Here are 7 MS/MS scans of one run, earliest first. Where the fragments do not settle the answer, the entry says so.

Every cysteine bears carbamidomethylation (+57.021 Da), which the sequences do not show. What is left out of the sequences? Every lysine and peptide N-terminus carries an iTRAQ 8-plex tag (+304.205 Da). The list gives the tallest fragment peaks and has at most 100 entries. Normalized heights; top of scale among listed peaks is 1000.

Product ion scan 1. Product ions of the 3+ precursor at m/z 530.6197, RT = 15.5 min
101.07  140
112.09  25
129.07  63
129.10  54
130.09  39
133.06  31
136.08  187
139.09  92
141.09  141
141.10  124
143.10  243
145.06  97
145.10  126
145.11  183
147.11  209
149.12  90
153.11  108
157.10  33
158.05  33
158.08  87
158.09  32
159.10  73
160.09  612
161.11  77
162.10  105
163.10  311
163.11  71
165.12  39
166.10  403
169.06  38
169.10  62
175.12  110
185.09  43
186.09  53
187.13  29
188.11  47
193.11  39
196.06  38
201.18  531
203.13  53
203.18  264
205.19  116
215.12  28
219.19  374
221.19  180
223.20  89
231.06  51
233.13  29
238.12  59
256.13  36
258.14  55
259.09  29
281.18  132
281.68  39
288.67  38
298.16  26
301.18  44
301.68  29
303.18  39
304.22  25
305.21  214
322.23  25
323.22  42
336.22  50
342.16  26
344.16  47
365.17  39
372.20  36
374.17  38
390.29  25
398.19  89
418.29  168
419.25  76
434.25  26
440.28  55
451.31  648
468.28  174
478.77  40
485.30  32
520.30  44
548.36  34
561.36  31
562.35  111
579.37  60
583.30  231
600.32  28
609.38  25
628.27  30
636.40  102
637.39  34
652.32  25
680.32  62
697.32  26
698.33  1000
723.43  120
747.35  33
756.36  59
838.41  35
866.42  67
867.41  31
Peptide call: YDDPASGQK at M+1 - near certain, 99%
PTMs: only the fixed ones
Explained intensity: 32%
Stretches of unproven order: P4-A5
Annotation:
b3	698.33
y1	451.31
b2	583.30
intact tag	305.21
imm Y	136.08
b1	468.28
imm Q	101.07
y4	723.43
y2-NH3	562.35
y3	636.40
b5	866.42
b3-H2O	680.32
y2	579.37
internal PAS-H2O	238.12
a1	440.28
y2-NH3++	281.68
internal PAS	256.13
a5	838.41

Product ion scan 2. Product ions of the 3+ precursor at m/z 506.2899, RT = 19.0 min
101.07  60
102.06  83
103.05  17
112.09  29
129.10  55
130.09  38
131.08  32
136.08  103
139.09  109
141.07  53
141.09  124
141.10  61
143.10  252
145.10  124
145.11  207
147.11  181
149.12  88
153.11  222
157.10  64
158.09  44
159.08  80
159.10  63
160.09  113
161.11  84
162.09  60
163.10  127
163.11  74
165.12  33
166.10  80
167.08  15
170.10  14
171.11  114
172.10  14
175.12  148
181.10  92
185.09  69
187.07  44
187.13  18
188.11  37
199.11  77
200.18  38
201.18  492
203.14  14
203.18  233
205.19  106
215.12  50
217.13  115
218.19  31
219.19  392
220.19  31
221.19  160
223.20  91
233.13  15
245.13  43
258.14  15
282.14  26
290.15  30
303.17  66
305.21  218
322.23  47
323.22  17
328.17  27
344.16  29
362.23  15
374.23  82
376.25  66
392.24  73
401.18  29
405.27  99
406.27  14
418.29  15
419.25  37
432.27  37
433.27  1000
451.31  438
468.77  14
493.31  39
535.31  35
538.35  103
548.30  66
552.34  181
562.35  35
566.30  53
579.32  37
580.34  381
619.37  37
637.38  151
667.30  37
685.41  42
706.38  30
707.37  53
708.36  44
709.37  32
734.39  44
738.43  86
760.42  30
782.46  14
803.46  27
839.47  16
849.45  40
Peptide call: QFPTTGEK at M+1 - near certain, 99%
PTMs: only the fixed ones
Explained intensity: 31%
Stretches of unproven order: G6-E7
Annotation:
b1	433.27
y1	451.31
b2	580.34
intact tag	305.21
a2	552.34
y3	637.38
a1	405.27
y4	738.43
imm E	102.06
imm Q	101.07
y3-H2O	619.37
y2-H2O	562.35
b4-H2O	760.42
y5	839.47
y6++	468.77

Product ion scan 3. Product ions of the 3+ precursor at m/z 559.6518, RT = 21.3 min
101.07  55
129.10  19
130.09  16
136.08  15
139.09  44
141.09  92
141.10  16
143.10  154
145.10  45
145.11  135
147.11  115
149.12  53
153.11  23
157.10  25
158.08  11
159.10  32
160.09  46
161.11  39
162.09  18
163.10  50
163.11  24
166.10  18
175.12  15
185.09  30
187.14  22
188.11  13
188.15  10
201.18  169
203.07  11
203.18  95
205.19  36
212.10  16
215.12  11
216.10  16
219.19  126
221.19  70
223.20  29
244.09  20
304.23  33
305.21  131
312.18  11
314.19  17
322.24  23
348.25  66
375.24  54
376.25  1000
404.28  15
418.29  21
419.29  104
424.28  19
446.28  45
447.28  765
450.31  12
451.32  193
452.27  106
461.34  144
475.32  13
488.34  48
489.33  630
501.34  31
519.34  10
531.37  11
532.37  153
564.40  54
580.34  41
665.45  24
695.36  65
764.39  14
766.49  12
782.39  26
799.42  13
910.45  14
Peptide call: FQDSQTTIK at M+1 - very likely, 90%
PTMs: only the fixed ones
Explained intensity: 13%
Stretches of unproven order: none
Annotation:
y1	451.32
intact tag	305.21
b1	452.27
b3	695.36
imm Q	101.07
y2	564.40
b2	580.34
b4	782.39
y3	665.45
a1	424.28
b4-H2O	764.39
b5	910.45
y4	766.49

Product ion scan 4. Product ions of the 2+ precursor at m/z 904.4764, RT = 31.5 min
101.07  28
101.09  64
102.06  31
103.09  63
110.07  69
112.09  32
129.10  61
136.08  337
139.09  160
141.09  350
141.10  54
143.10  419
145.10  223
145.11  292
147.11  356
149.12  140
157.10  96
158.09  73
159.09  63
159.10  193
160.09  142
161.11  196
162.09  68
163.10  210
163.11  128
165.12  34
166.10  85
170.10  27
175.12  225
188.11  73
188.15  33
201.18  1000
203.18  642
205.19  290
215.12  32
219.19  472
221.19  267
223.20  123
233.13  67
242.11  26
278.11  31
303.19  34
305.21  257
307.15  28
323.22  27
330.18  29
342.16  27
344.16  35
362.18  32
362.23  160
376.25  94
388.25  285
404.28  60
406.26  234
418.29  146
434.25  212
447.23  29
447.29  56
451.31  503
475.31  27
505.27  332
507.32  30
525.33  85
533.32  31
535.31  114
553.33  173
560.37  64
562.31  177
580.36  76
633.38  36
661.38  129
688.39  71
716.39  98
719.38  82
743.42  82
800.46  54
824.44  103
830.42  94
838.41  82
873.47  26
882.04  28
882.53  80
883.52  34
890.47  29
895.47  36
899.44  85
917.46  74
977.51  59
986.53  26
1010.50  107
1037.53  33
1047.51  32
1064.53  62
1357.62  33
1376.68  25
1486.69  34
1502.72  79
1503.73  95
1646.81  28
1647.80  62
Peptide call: TFYNSFYEK at M+1 - near certain, 99%
PTMs: only the fixed ones
Explained intensity: 18%
Stretches of unproven order: none
Annotation:
y1	451.31
imm Y	136.08
b1	406.26
b2	553.33
b2-H2O	535.31
b3	716.39
b4	830.42
a2	525.33
b5-H2O	899.44
y3	743.42
y2	580.36
b5	917.46
a3	688.39
b6	1064.53
y5	977.51
b6-NH3	1047.51
imm E	102.06
y4-NH3	873.47

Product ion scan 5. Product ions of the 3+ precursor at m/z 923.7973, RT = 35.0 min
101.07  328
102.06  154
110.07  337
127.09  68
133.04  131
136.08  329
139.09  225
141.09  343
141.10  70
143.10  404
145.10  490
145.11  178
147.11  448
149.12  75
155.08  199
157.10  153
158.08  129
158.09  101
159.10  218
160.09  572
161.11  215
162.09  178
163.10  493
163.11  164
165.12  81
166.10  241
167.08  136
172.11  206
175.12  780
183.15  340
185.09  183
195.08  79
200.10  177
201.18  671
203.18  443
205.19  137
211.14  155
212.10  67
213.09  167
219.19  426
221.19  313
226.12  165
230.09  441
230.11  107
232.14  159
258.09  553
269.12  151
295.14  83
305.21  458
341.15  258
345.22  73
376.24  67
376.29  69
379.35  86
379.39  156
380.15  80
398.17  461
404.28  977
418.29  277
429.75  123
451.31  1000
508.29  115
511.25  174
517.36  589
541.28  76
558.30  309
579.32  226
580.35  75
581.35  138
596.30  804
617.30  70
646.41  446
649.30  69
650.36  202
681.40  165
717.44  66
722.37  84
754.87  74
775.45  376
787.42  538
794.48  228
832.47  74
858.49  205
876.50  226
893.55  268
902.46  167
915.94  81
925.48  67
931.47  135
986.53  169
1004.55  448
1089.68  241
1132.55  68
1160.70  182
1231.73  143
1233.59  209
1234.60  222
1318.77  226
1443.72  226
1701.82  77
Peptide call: VIEETQPCPITM(ox)FDHAAYLGR at M+1 - near certain, 99%
PTMs: oxidation on M12
Explained intensity: 32%
Stretches of unproven order: P7-I10, T11-F13
Annotation:
b1	404.28
y1	175.12
b2	517.36
y7	787.42
b6	1004.55
b3	646.41
b4	775.45
imm H	110.07
imm Y	136.08
imm Q	101.07
y5	579.32
b5	876.50
y11-CH4SO M+1	1234.60
y11-CH4SO	1233.59
b5-H2O	858.49
y6	650.36
b6-H2O	986.53
y8	902.46
y2	232.14
imm E	102.06
imm C(cam)	133.04
y4	508.29
y1-NH3	158.09
b12-H2O	1701.82
y3	345.22
y11-CH4SO++	617.30
y11++	649.30
a1	376.29
y10-CH4SO	1132.55

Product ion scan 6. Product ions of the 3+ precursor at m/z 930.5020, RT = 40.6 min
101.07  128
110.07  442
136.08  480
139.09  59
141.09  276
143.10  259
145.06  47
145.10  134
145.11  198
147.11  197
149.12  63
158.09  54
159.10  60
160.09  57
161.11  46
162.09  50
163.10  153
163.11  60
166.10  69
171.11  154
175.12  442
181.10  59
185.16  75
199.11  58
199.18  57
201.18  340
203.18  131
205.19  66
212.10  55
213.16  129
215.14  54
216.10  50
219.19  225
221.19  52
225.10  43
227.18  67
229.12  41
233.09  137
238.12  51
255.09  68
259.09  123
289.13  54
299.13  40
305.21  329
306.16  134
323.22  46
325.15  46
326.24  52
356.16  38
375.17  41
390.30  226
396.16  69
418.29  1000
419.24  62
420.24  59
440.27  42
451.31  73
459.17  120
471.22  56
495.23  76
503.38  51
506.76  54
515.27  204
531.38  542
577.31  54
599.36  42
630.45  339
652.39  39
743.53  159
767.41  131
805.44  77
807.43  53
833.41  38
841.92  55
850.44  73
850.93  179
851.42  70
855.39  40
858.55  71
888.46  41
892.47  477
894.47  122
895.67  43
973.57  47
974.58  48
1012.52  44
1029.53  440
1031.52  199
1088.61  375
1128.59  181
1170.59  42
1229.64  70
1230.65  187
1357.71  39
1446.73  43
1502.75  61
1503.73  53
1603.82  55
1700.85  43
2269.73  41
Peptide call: IIVLDDDPTGSQTVHSCLLLMR at M+2 - likely, 75%; else IIVLDDDPTGSQ(deam)TVHSCLLLMR at M+1 - long shot, 25%
Annotation, assuming the first:
b1	418.29
b2	531.38
y7	892.47
imm H	110.07
y1	175.12
y8	1029.53
b7	1088.61
b3	630.45
intact tag	305.21
a1	390.30
y8++	515.27
y10 M+1	1230.65
y9	1128.59
y15++ M+1	850.93
b4	743.53
internal PT-CO	171.11
y2	306.16
internal IV	213.16
imm Q	101.07
internal LDDD	459.17
y6	805.44
internal IV-CO	185.16
y15++	850.44
b5	858.55
y10	1229.64
internal LL	227.18
y3	419.24
internal PT-H2O	181.10
internal PT	199.11
internal LL-CO	199.18
y15-NH3++	841.92
y2-NH3	289.13
y8-NH3++	506.76
y1-NH3	158.09
internal IVL	326.24
a2	503.38
internal SQ	216.10
b6 M+1	974.58
b6	973.57
internal GS	145.06
y8-NH3	1012.52
internal HS	225.10
internal LD	229.12
y11	1357.71

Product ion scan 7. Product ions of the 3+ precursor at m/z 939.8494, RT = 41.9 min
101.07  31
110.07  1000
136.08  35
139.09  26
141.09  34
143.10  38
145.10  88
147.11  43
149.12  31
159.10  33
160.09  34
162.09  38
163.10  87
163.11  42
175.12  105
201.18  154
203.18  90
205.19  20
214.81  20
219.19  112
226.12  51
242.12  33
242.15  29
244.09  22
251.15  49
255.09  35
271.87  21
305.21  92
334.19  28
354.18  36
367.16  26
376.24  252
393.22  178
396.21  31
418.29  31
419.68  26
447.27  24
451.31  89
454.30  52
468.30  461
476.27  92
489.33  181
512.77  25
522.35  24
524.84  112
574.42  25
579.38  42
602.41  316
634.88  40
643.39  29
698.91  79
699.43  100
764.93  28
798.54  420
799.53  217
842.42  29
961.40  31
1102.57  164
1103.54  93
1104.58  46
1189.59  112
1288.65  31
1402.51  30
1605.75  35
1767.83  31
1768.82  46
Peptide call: AILPVHLYGQMVSPQQLQDFAR at M+2 - near certain, 98%
PTMs: only the fixed ones
Explained intensity: 65%
Stretches of unproven order: P4-V5, Y8-G9, P14-D19, F20-A21
Annotation:
imm H	110.07
b6++	468.30
b5	798.54
b3	602.41
b1	376.24
b2	489.33
y3	393.22
y9	1102.57
y10	1189.59
b7++	524.84
y1	175.12
intact tag	305.21
b10++	698.91
internal PQ	226.12
internal HL	251.15
b9++	634.88
internal PQQ	354.18
imm Y	136.08
y15	1767.83
imm Q	101.07
y11	1288.65
internal QL	242.15
internal PVH	334.19
a3	574.42
internal QD	244.09

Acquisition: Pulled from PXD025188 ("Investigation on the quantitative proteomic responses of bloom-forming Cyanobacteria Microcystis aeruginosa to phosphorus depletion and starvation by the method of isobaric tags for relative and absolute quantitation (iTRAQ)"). Biological source: Microcystis aeruginosa. Cells ground in liquid nitrogen, TCA/acetone precipitation, SDT lysis, FASP trypsin digestion, 8-plex iTRAQ labelling, pooled, SCX fractionation into 15 fractions, C18 nanoLC-MS/MS (60 min) on Q Exactive, positive mode, top-10 HCD. Recorded for this sample: strain: FACHB-905; material: cells; medium: BG-11 with varied phosphorus; time: 7 days; mixed conditions: phosphorus 5.4 mg/L (2 replicates), 0.054 mg/L (3 replicates), 0 mg/L (3 replicates); fraction: SCX fraction 8. Digestion: trypsin. Mass spectrometer Q Exactive HF, fragmentation HCD.